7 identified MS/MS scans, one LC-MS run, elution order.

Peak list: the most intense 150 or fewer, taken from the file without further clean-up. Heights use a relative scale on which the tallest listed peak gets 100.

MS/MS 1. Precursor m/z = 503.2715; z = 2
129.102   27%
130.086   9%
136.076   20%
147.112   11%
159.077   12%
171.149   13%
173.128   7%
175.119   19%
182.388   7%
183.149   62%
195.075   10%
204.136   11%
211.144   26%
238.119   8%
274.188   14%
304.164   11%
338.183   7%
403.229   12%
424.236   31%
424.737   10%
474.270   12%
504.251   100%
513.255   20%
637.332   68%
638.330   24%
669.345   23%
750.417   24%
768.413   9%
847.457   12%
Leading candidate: GTPIYAAGAGK, firm
Chemical formula: C45H72N12O14 | Error: -0.6 ppm | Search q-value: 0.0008 | Taxon: Escherichia coli | Order not fixed by the main ion series: G1-T2, A7-A9
Labelled peaks:
ion	m/z
y7+	637.332
internal PI-CO	183.149
y9++	424.236
y1-H2O+	129.102
internal PI	211.144
y7+ M+1	638.330
y8+	750.417
Y immonium	136.076
y9+	847.457
y6+	474.270
y5+	403.229
b2+	159.077
y1+	147.112
y2+	204.136
y9++ M+1	424.737
y1-NH3+	130.086
b3-H2O+	238.119

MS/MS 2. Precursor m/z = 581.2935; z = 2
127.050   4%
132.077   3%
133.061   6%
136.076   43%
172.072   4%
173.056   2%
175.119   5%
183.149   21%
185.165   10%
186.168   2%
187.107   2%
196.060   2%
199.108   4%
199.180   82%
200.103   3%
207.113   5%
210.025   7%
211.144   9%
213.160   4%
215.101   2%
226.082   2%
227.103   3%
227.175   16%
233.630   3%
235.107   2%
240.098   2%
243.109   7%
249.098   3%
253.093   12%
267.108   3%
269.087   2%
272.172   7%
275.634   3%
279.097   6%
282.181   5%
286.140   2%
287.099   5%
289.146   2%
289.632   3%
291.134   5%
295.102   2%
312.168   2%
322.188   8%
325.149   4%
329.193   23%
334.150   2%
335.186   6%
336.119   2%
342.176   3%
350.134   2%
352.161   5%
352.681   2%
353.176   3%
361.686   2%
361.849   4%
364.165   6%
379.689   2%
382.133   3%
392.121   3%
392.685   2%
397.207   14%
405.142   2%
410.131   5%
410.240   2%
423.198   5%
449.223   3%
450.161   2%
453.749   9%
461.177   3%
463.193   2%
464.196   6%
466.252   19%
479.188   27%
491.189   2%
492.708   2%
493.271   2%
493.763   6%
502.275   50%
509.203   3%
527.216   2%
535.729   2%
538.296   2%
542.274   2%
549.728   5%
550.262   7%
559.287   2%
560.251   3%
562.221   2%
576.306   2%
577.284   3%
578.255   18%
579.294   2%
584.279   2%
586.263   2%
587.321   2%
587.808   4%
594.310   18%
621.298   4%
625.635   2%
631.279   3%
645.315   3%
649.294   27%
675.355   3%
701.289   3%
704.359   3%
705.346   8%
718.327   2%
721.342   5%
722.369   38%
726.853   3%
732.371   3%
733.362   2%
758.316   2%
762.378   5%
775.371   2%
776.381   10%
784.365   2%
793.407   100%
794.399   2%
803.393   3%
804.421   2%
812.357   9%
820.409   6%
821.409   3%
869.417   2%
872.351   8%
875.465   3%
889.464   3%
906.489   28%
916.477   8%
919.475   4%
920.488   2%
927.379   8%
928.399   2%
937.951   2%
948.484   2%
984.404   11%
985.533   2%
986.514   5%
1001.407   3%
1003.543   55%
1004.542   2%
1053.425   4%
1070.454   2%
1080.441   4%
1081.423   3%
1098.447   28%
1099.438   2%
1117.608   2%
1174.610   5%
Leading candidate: NQVVHFDFR, good
Chemical formula: C53H76N16O14 | Error: -0.2 ppm | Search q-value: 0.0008 | Taxon: Escherichia coli | Order not fixed by the main ion series: N1-Q2, F6-D7
Labelled peaks:
ion	m/z
y2+	322.188
b2+	243.109
y6+	820.409
y5+	721.342
y1+	175.119
b3-NH3+	325.149
y7+	919.475
y6+ M+1	821.409
b3+	342.176
b2-NH3+	226.082
y4+	584.279

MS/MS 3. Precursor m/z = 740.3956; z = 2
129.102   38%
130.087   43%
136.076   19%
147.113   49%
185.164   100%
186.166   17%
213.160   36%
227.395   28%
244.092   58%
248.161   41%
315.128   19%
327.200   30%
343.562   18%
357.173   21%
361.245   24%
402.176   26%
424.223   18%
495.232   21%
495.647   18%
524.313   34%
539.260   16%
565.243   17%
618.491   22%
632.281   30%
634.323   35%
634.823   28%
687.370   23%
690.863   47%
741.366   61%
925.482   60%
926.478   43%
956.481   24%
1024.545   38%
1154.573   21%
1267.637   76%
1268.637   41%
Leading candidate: VLNEVTHYYLTK, firm
Chemical formula: C69H106N16O20 | Error: -0.2 ppm | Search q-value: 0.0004 | Taxon: Escherichia coli | Order not fixed by the main ion series: T6-H7
Labelled peaks:
ion	m/z
a2+	185.164
y10+	1267.637
y7+	925.482
internal NE	244.092
y1+	147.113
y11++	690.863
y1-NH3+	130.087
y7+ M+1	926.478
y10+ M+1	1268.637
y2+	248.161
y8+	1024.545
y1-H2O+	129.102
b2+	213.160
y10++	634.323
y4+	524.313
b3+	327.200
y10++ M+1	634.823
internal THY	402.176
y3+	361.245
b8+	956.481
y5+	687.370
Y immonium	136.076
a2+ M+1	186.166
internal THYY	565.243

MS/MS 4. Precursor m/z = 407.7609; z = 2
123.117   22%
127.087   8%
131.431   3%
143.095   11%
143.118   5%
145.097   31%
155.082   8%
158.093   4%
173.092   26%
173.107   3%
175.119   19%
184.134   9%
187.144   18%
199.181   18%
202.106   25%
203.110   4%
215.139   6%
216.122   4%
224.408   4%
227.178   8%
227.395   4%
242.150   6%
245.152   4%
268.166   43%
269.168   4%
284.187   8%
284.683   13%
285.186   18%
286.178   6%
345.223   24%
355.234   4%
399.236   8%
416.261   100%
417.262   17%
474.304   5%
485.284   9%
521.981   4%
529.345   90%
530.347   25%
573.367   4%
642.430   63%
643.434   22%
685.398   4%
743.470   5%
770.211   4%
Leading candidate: ATLLAGIR, firm
Chemical formula: C36H67N11O10 | Error: +0.0 ppm | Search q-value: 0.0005 | Taxon: Escherichia coli | Order not fixed by the main ion series: G6-I7
Labelled peaks:
ion	m/z
y4+	416.261
y5+	529.345
y6+	642.430
b3-H2O+	268.166
a2+	145.097
b2+	173.092
y5+ M+1	530.347
y3+	345.223
y6+ M+1	643.434
y1+	175.119
internal TL-CO	187.144
y4+ M+1	417.262
y4-NH3+	399.236
b2-H2O+	155.082
internal TL	215.139
internal LAG	242.150
b3+	286.178
y7+	743.470
b3-H2O+ M+1	269.168
internal LLAG	355.234
y1-NH3+	158.093

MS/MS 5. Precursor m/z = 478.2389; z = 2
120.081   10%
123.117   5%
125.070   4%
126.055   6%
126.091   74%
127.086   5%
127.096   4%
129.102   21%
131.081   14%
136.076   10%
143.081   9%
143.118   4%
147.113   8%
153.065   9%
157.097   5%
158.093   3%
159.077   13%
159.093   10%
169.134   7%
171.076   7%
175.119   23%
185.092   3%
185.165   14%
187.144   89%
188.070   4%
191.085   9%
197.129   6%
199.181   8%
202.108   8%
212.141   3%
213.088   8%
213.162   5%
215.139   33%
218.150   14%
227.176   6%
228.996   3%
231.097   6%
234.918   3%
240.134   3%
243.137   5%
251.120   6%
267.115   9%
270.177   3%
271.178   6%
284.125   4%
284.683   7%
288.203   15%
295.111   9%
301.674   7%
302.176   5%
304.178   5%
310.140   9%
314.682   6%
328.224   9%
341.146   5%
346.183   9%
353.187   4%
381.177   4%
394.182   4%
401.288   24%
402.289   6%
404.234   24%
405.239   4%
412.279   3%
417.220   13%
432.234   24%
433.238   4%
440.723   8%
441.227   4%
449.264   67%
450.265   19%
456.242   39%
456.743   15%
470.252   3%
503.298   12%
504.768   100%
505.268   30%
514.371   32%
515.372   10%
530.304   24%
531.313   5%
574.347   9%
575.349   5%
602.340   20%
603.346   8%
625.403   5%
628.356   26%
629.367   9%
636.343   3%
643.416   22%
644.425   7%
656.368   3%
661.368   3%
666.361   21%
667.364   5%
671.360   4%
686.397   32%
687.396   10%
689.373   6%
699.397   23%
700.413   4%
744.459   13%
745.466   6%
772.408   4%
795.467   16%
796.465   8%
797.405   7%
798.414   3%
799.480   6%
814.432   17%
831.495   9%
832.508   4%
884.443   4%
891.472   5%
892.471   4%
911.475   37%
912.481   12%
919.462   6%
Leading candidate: ASMYVWAK, good
Chemical formula: C45H66N10O11S | Error: -0.1 ppm | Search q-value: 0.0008 | Taxon: Escherichia coli | Order not fixed by the main ion series: none
Labelled peaks:
ion	m/z
y3+	404.234
y5+	666.361
y1-H2O+	129.102
y2+	218.150
a2+	131.081
b2+	159.077
y4+	503.298
W immonium	159.093
Y immonium	136.076
y1+	147.113
y6+	797.405
y5+ M+1	667.364
y3+ M+1	405.239
y7+	884.443
y6+ M+1	798.414

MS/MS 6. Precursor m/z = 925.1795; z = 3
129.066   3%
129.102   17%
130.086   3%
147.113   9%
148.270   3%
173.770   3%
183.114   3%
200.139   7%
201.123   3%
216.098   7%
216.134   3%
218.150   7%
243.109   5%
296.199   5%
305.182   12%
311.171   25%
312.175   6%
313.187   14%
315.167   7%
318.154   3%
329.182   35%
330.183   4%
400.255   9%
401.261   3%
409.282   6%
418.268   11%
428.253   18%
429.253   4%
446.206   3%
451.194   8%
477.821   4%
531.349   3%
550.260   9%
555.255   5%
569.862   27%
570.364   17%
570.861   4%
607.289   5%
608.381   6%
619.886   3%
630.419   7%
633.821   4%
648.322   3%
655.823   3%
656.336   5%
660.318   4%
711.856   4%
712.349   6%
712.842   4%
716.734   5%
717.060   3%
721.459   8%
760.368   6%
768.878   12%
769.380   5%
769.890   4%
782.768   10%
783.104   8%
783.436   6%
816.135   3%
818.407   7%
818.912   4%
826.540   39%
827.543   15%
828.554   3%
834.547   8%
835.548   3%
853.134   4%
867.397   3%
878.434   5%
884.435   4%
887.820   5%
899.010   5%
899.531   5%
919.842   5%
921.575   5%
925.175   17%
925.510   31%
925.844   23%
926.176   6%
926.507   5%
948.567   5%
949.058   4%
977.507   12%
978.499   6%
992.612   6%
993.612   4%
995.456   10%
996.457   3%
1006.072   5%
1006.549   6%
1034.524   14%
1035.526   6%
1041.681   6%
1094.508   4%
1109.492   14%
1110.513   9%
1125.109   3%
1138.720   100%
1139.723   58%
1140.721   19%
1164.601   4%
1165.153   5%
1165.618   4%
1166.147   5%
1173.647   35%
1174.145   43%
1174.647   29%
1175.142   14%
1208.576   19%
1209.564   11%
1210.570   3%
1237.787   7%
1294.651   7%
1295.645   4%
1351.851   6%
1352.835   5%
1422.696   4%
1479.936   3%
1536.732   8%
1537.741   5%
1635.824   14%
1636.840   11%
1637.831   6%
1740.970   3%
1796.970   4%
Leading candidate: ISQVPTHDVGPYQNVPSKPVVILSAK, firm
Chemical formula: C126H205N33O37 | Error: -0.3 ppm | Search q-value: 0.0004 | Taxon: Escherichia coli | Order not fixed by the main ion series: I1-S2, T6-H7, P11-Y12, P19-V20
Labelled peaks:
ion	m/z
y11+	1138.720
y11+ M+1	1139.723
y22++ M+1	1174.145
y8+	826.540
b3+	329.182
y22++	1173.647
p+++ M+1	925.510
y22++ M+2	1174.647
y11++	569.862
b3-H2O+	311.171
p+++ M+2	925.844
y11+ M+2	1140.721
b4+	428.253
y1-H2O+	129.102
p+++	925.175
y11++ M+1	570.364
y8+ M+1	827.543
y22++ M+3	1175.142
b15+	1635.824
b10+	1034.524
internal PSK	313.187
b14++	768.878
b9+	977.507
y3+	305.182
y4+	418.268
b15+ M+1	1636.840
internal PTHDV	550.260
y1+	147.113
y4-H2O+	400.255
b14+	1536.732
internal PTHD	451.194
internal SQV	315.167
b12+	1294.651
y2+	218.150
b15++	818.407
internal SQ	216.098
y2-H2O+	200.139
y6+	630.419
y12+	1237.787
y10+	1041.681
b14-NH3++	760.368
internal PSKPVV	608.381
b10+ M+1	1035.526
p+++ M+3	926.176
internal PVVI	409.282
b3-H2O+ M+1	312.175
b15+ M+2	1637.831
y13+	1351.851
b8+	878.434
y22-NH3++	1165.153
b14+ M+1	1537.741
y18++	948.567
y19++	1006.072
b14++ M+1	769.380
internal PVV	296.199
internal QN	243.109
y17++	899.010
y11++ M+2	570.861
b4+ M+1	429.253
b13++	711.856
b13+	1422.696
b12+ M+1	1295.645
y9++	477.821
b15++ M+1	818.912
b3+ M+1	330.183
internal SK	216.134
y21++	1125.109
b2+	201.123
y8+ M+2	828.554
y5+	531.349
y1-NH3+	130.086
internal GPYQ	446.206
y4-H2O+ M+1	401.261
b2-H2O+	183.114

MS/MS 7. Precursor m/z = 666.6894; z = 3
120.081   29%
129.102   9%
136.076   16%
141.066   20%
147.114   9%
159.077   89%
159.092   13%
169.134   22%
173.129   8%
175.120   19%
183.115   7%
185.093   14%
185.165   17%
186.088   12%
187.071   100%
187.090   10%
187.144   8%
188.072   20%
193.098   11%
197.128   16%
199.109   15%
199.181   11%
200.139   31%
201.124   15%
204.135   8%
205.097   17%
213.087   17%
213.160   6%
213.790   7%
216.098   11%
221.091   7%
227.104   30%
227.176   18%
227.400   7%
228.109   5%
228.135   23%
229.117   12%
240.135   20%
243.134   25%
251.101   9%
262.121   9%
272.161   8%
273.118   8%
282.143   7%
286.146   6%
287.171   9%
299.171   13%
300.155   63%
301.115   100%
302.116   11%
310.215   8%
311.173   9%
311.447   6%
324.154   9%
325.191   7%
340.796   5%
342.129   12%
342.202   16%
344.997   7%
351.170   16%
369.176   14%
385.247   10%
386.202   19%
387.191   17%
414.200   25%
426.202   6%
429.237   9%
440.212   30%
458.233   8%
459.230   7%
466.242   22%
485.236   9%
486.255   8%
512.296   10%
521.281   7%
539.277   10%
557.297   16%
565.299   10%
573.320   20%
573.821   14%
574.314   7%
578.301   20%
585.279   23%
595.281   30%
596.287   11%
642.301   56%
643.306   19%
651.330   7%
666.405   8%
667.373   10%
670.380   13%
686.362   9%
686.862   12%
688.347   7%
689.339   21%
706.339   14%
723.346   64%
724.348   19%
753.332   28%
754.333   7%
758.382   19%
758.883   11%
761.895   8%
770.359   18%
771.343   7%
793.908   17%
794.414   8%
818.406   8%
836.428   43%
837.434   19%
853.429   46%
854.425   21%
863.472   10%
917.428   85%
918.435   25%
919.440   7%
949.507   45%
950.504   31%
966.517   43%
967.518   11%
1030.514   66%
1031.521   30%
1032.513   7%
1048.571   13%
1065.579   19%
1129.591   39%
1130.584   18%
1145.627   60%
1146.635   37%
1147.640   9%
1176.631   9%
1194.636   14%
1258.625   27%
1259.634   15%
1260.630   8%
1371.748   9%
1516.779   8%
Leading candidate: GELLVDPEPVLLQEYQR, firm
Chemical formula: C90H144N22O29 | Error: -0.3 ppm | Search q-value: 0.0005 | Taxon: Escherichia coli | Order not fixed by the main ion series: G1-E2, L4-D6, P7-E8, Y15-Q16
Labelled peaks:
ion	m/z
b2+	187.071
a2+	159.077
y5+	723.346
b3+	300.155
y9+	1145.627
b8+	853.429
y7+	949.507
y6+	836.428
y9+ M+1	1146.635
y7+ M+1	950.504
y4+	595.281
y3+	466.242
b8+ M+1	854.425
y9++	573.320
b2+ M+1	188.072
y5+ M+1	724.348
y6+ M+1	837.434
y1+	175.120
Y immonium	136.076
y9++ M+1	573.821
y8+	1048.571
internal DPE	342.129
y11++ M+1	686.862
y4+ M+1	596.287
y9+ M+2	1147.640
y11++	686.362
y11+	1371.748
internal PEP	324.154
internal PVL	310.215
a3+	272.161
y6-H2O+	818.406
b3-H2O+	282.143
y2-NH3+	286.146

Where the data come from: Species in the dataset: Escherichia coli and Saccharomyces cerevisiae. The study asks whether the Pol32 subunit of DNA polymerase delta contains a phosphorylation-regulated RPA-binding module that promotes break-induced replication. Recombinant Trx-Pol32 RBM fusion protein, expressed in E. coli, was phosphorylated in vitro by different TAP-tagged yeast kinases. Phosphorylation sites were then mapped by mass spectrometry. Experimental condition: material: recombinant Trx-Pol32 RBM (aa 248-264) fusion protein expressed in E. coli; treatment: in vitro kinase reaction with TAP-tagged Cka2. The digest was prepared with trypsin. The measurements used Orbitrap Exploris 480 as the mass spectrometer and HCD for fragmentation.